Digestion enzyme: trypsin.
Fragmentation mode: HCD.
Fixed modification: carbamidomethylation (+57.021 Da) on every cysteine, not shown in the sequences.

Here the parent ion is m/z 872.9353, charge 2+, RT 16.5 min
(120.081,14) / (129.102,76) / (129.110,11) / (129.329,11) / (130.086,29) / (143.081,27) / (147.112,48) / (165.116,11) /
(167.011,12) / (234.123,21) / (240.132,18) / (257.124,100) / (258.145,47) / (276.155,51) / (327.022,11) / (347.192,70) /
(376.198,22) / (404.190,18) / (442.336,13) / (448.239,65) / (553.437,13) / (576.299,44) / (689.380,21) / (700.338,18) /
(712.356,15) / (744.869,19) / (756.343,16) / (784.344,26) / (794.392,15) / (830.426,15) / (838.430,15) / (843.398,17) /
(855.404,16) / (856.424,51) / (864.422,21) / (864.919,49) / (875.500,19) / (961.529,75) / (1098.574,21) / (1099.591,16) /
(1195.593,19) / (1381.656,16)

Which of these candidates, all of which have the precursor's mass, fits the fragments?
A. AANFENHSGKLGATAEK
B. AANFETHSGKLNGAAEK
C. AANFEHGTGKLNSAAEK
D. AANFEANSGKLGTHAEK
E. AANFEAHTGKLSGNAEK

Answer: A, AANFENHSGKLGATAEK. Compare the matched b and y ions: 12 for A, 7 for B, 7 for C, 7 for D and 7 for E.

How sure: 99%
Assignments:
120.081 → immonium F
129.102 → y(1)-H2O+
130.086 → y(1)-NH3+
143.081 → b(2)+
147.112 → y(1)+
257.124 → b(3)+
258.145 → y(2)-H2O+
276.155 → y(2)+
347.192 → y(3)+
376.198 → a(4)+
404.190 → b(4)+
448.239 → y(4)+
576.299 → y(6)+
689.380 → y(7)+
744.869 → y(14)++
756.343 → a(7)+
784.344 → b(7)+
864.422 → p-NH3++
961.529 → y(10)+
1195.593 → y(12)-NH3+
1381.656 → b(14)-NH3+